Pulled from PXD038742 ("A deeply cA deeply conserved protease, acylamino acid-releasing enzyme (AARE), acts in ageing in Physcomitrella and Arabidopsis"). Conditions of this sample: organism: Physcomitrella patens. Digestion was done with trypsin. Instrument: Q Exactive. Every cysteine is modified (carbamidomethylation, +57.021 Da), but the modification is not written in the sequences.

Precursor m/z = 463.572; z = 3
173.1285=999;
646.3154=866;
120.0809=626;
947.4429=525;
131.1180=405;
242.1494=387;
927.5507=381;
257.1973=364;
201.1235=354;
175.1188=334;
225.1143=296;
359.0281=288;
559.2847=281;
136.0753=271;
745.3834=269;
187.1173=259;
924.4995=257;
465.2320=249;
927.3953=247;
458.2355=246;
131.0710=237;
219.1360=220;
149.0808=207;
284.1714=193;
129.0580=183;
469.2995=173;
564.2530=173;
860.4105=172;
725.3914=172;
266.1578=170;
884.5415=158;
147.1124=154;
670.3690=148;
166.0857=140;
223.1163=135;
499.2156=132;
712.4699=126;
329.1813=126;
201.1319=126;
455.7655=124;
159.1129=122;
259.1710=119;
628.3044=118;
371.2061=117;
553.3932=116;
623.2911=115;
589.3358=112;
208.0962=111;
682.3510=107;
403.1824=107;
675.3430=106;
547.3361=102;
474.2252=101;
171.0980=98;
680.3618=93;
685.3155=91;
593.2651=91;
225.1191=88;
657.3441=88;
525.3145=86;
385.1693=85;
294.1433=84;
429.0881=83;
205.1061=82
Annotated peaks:
147.1124 y1 +K
284.1714 y2 +H
371.2061 y3 +S
458.2355 y4 +S
559.2847 y5 +T
646.3154 y6 +S
745.3834 y7 +V
860.4105 y8 +D
947.4429 y9 +S
474.2252 y9++
242.1494 b2 +LQ
329.1813 b3 +S
628.3044 y6-H2O
403.1824 int(SLSD)
Suggested sequence: LQSLSDVSTSSHK (confidence 99%)
Modified residues: none
Calculated mass: 1387.6943 Da
Matched intensity: 27%
Cleavages seen: 11 of 12
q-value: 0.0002
Protein: ZFYVE26-like TPR repeats domain-containing protein (LOC112295824, A0A2K1IWX3)
Measured neutral mass: 1387.694 Da